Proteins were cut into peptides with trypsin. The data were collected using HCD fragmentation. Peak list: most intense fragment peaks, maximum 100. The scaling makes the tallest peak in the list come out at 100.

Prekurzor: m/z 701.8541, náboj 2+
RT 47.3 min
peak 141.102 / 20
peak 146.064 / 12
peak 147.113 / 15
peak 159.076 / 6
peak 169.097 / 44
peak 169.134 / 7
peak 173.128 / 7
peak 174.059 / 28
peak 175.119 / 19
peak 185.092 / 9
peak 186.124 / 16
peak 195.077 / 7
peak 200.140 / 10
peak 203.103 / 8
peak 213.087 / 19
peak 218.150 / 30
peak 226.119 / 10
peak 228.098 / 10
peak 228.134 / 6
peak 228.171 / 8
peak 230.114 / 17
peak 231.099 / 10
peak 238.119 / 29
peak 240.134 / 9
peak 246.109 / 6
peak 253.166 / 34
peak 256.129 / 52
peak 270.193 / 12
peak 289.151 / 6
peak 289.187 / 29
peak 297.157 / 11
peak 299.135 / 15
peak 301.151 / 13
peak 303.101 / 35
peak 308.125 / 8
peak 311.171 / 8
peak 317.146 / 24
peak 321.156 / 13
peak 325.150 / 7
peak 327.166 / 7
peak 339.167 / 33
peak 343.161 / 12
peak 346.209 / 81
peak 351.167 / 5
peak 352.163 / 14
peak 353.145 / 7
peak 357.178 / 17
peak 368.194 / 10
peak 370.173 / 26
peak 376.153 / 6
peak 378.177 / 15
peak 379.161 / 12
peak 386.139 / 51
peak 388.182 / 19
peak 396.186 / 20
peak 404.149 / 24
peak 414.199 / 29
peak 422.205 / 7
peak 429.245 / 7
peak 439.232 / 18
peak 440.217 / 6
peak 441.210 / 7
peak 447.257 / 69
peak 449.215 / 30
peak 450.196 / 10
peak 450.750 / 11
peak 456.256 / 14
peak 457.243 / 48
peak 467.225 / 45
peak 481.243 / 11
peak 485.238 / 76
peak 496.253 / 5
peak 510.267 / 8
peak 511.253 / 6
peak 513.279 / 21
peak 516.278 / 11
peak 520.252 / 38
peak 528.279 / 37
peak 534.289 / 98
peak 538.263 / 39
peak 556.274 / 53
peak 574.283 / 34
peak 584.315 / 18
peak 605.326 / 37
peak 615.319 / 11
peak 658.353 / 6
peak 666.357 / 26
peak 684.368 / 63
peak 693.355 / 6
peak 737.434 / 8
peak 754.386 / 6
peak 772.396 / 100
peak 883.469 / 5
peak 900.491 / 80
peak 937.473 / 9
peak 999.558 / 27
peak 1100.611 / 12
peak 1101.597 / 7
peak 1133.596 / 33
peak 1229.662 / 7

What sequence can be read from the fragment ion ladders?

Neutral mass 1401.694 Da (precursor m/z 701.8541, 2+).

y-ion series, C-terminus onward, starting at 19.018 (water plus a proton):
y1 175.119: +156.101 = R
y? 456.256: +281.137 = a gap, not read here
y? 513.279: +57.023 = G
y? 584.315: +71.036 = A
y? 772.396: +188.081 = a gap consistent with G + M, or S + T
y? 900.491: +128.095 = K
y? 999.558: +99.067 = V
y? 1100.611: +101.053 = T
Step from the last y ion to MH+: 302.09 = a gap, not read here

Start at 1.007 (a proton) and follow the b series from the N-terminus:
b1 174.059: +173.052 = M with the terminal +42.01
b2 303.101: +129.042 = E
b3 404.149: +101.048 = T

These singly charged ions give only part of the sequence: [Acetyl]-METVK[188.081 Da]AG[281.137 Da]R.

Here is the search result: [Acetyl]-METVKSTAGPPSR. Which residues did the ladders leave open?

The gap of 188.081 is ST, calculated 188.080.
The gap of 281.137 is PPS, calculated 281.138.
Its calculated mass is 1401.692 Da, and the precursor gives 1401.694.

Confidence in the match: 0.99
Explained peaks: 175.119 y1 +R; 456.256 y4 +PPS; 513.279 y5 +G; 584.315 y6 +A; 772.396 y8 +ST; 900.491 y9 +K; 450.750 y9++; 999.558 y10 +V; 1100.611 y11 +T; 174.059 b1 +[Acetyl]-M; 303.101 b2 +E; 404.149 b3 +T; 439.232 y4-NH3; 496.253 y5-NH3; 754.386 y8-H2O; 883.469 y9-NH3; 386.139 b3-H2O; 351.167 b6-NH3++; 146.064 a1; 376.153 a3; 226.119 AGP internal; 230.114 TAG internal; 317.146 STAG internal; 327.166 TAGP internal; 339.167 GPPS internal
Likely interfering peptide: LRPVAAEVYQTR (2+, m/z 701.90): 270.193 b2; 666.357 y5; 737.434 b7; 937.473 y8; 1133.596 y10